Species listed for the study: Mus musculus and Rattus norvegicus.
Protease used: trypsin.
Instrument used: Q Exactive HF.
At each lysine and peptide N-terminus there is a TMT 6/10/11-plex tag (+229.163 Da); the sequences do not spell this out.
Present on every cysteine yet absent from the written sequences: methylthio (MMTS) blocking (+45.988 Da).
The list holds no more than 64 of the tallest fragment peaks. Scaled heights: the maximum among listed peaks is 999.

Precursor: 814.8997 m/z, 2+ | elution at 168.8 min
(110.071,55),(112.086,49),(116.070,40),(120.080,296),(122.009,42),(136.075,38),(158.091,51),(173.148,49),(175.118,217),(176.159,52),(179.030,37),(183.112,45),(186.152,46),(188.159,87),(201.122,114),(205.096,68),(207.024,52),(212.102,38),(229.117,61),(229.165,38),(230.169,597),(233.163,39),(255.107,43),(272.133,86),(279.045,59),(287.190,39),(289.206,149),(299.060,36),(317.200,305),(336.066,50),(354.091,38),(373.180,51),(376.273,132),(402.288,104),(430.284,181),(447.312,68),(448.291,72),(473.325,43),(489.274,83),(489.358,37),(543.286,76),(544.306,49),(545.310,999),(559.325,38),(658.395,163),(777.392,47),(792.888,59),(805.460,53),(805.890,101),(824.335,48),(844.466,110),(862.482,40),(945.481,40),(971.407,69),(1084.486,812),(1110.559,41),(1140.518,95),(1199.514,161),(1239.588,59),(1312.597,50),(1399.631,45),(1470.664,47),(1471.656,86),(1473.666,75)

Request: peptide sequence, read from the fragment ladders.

Converting the precursor at m/z 814.8997 (2+) to neutral mass gives 1627.785 Da.

The y series is read from the C-terminus and starts from water plus a proton (19.018):
y1 175.118: +156.100 = R
y? 489.274: +314.156 = a mass that would fit Q + W
y? 824.335: +335.061 = a mass that would fit C(+45.99) + W
y? 971.407: +147.072 = F
y? 1084.486: +113.079 = L/I
y? 1199.514: +115.028 = D
y? 1312.597: +113.083 = L/I
Delta (MH+ - last y): 316.20 = S with the terminal +229.16

b series, read from the N-terminus, starting from a proton (1.007):
b1 317.200: +316.193 = S with the terminal +229.16
b2 430.284: +113.084 = L/I
b3 545.310: +115.026 = D
b4 658.395: +113.085 = L/I
b5 805.460: +147.065 = F
b6 862.482: +57.022 = G
b8 1140.518: +278.036 = a mass that would fit C(+45.99) + E
b9 1239.588: +99.070 = V
The gap from the last b ion to the whole peptide (MH+, less water) is 371.19, which corresponds to an unresolved gap

Joining the ladders at b 1239.588 and y 175.118: 215.09 = a mass that would fit N + T, or Q + S

Putting the steps together: SLDLFG{278.036}V{215.09}R. This is not a full sequence. Any L could be I.

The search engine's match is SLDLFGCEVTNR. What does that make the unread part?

278.036 = C[Methylthio]E (calculated 278.039)
215.09 = TN (calculated 215.091)
Total: 1627.790 Da calculated, 1627.785 Da from the precursor.

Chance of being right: 99%
Peak identities: y1+ = 175.118, y4+ = 489.274, y7+ = 824.335, y8+ = 971.407, y9+ = 1084.486, y10+ = 1199.514, y11+ = 1312.597, b1+ = 317.200, b2+ = 430.284, b3+ = 545.310, b4+ = 658.395, b5+ = 805.460, b6+ = 862.482, b8+ = 1140.518, b9+ = 1239.588, y1-NH3+ = 158.091, y2-NH3+ = 272.133, y3-NH3+ = 373.180, b6-H2O+ = 844.466, a1+ = 289.206, a2+ = 402.288, precursor-H2O++ = 805.890, internal GC-CO = 179.030, internal VT-H2O = 183.112, internal VT = 201.122, internal FG = 205.096, internal GC = 207.024, internal LD = 229.117, internal CE = 279.045, internal GCE = 336.066, internal FGC = 354.091, immonium R-NH3 = 112.086, immonium F = 120.080, whole tag = 230.169